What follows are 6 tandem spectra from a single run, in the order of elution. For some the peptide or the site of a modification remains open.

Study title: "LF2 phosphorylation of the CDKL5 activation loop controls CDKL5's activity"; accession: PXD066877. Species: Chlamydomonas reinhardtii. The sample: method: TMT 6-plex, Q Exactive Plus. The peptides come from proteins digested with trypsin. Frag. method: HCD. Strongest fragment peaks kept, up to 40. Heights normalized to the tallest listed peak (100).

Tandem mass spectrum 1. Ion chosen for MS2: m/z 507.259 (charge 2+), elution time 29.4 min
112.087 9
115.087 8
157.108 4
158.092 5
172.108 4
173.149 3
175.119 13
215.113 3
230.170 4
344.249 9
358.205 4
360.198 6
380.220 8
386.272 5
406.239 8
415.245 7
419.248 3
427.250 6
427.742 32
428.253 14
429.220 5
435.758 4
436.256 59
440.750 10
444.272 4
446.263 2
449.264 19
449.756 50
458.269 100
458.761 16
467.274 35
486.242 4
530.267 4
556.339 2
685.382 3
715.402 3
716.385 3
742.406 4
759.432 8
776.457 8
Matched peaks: 112.09 = R-NH3 immonium, 157.11 = y1-H2O, 158.09 = y1-NH3, 175.12 = y1, 215.11 = y2-NH3, 230.17 = tag ion, 360.20 = y4, 386.27 = b1, 429.22 = y5-H2O, 458.27 = precursor-H3PO4++, 530.27 = y6-H3PO4, 556.34 = b3-H3PO4
Call: [TMT6plex]-RT[Phospho]SGAGR (0.50); or [TMT6plex]-RTS[Phospho]GAGR (0.45)

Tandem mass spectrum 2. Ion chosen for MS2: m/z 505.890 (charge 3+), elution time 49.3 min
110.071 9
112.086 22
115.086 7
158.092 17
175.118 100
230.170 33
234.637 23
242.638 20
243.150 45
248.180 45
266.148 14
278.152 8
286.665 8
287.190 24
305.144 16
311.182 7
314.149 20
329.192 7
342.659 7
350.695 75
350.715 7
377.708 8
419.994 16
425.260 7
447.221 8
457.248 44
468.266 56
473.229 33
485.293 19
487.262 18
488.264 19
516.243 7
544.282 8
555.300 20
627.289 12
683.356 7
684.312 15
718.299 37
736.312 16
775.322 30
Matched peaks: 112.09 = R-NH3 immonium, 158.09 = y1-NH3, 175.12 = y1, 230.17 = tag ion, 234.64 = y4-NH3++, 243.15 = y4++, 278.15 = y5-NH3++, 286.67 = y5++, 287.19 = b1, 311.18 = int(PGR), 350.70 = y7++, 447.22 = b2, 468.27 = y4-NH3, 473.23 = precursor-H3PO4+++, 485.29 = y4, 516.24 = b3-H3PO4, 555.30 = y5-NH3, 683.36 = y7-NH3, 718.30 = b5-H3PO4, 775.32 = b6-H3PO4
Call: [TMT6plex]-GC[Carbamidomethyl]S[Phospho]SDGASPGRR (0.70); or [TMT6plex]-GC[Carbamidomethyl]SS[Phospho]DGASPGRR (0.30)

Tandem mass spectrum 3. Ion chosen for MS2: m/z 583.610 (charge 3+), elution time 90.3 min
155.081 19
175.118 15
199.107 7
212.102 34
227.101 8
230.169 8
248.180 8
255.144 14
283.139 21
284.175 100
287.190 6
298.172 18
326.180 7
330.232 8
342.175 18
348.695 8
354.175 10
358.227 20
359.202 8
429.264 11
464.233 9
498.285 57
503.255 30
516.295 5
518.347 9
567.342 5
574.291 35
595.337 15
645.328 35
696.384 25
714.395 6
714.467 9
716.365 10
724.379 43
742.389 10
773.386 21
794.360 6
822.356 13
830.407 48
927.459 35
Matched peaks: 155.08 = int(PG), 175.12 = y1, 199.11 = int(PE-CO), 212.10 = int(PGG), 227.10 = int(PE), 230.17 = tag ion, 283.14 = int(PGGA), 287.19 = b1, 330.23 = a2, 342.18 = y3-NH3, 354.18 = int(PGGAA), 358.23 = b2, 359.20 = y3, 429.26 = b3, 464.23 = y11++, 498.29 = b4-H3PO4, 503.26 = y5, 574.29 = y6, 595.34 = b5-H3PO4, 645.33 = y7, 716.37 = y8, 724.38 = b6-H3PO4, 773.39 = y9, 794.36 = a6, 822.36 = b6, 830.41 = y10, 927.46 = y11
Call: [TMT6plex]-GAAS[Phospho]PEPGGAAAGSPSR (0.99)
Order taken from the database: S4-E6, G13-S14, P15-S16

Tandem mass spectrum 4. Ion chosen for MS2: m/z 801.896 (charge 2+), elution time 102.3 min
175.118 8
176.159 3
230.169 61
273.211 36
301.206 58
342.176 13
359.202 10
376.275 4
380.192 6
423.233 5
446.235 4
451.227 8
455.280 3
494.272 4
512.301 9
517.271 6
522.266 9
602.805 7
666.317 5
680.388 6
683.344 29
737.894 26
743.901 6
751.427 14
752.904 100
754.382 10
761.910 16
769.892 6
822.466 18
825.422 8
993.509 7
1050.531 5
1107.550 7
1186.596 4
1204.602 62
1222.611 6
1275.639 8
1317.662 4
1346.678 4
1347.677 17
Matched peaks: 175.12 = y1, 230.17 = tag ion, 273.21 = a1, 301.21 = b1, 342.18 = y3-NH3, 359.20 = y3, 380.19 = int(PGGPA), 446.24 = y4, 451.23 = int(PGGPAA), 455.28 = b3, 512.30 = b4, 517.27 = y5, 602.81 = y14-H3PO4++, 680.39 = b6, 683.34 = y7-H3PO4, 751.43 = b7, 752.90 = precursor-H3PO4++, 754.38 = y8-H3PO4, 822.47 = b8, 825.42 = y9-H3PO4, 993.51 = y11-H3PO4, 1050.53 = y12-H3PO4, 1107.55 = y13-H3PO4, 1204.60 = y14-H3PO4
Call: [TMT6plex]-APGGPAAAPS[Phospho]ASPSR (0.98)
Order taken from the database: P2-G3, P5-A6, P9-S10, P13-S14

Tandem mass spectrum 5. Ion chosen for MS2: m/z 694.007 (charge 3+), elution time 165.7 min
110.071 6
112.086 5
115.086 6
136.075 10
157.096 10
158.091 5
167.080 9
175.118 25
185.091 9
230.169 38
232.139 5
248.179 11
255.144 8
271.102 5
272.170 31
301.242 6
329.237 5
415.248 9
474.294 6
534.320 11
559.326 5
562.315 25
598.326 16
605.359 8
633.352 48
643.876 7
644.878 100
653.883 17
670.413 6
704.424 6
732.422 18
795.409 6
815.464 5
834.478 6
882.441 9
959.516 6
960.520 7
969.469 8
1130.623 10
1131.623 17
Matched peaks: 112.09 = R-NH3 immonium, 158.09 = y1-NH3, 175.12 = y1, 230.17 = tag ion, 255.14 = y2-NH3, 272.17 = y2, 415.25 = b2, 534.32 = a3, 562.32 = b3, 598.33 = y6, 605.36 = a4, 633.35 = b4, 704.42 = a5, 732.42 = b5, 795.41 = y9-H3PO4, 882.44 = y10-H3PO4, 969.47 = y11-H3PO4
Call: [TMT6plex]-QGFAVPSPSSGAS[Phospho]PAGTPR (0.95)
Order taken from the database: Q1-G2, P6-S13, P14-T17

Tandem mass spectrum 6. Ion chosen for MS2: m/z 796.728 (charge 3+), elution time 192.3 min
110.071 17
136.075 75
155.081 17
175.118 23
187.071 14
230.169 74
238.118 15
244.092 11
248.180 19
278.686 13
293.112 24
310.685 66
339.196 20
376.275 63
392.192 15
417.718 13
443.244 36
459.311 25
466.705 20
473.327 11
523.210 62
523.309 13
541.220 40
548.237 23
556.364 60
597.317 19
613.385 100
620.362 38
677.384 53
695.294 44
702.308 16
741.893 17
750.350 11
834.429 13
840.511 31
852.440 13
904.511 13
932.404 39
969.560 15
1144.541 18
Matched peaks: 136.08 = Y immonium, 155.08 = int(PG), 187.07 = int(EG), 230.17 = tag ion, 244.09 = int(EGG), 278.69 = y3-CH4SO++, 293.11 = int(YE), 310.69 = y3++, 339.20 = y4++, 376.28 = y1, 443.24 = b3-H3PO4, 459.31 = y2-CH4SO, 523.21 = b3-H2O, 523.31 = y2, 541.22 = b3, 548.24 = int(PGTYE), 556.36 = y3-CH4SO, 597.32 = b5-H3PO4, 613.39 = y4-CH4SO, 620.36 = y3, 677.38 = y4, 695.29 = b5, 840.51 = y7-CH4SO, 852.44 = b8-H3PO4, 904.51 = y7, 932.40 = b8-H2O, 969.56 = y8-CH4SO, 1144.54 = b10-H3PO4
Call: [TMT6plex]-SGS[Phospho]PGPGTYELEGGLGPM[Oxidation]K[TMT6plex] (0.65); or [TMT6plex]-S[Phospho]GSPGPGTYELEGGLGPM[Oxidation]K[TMT6plex] (0.25)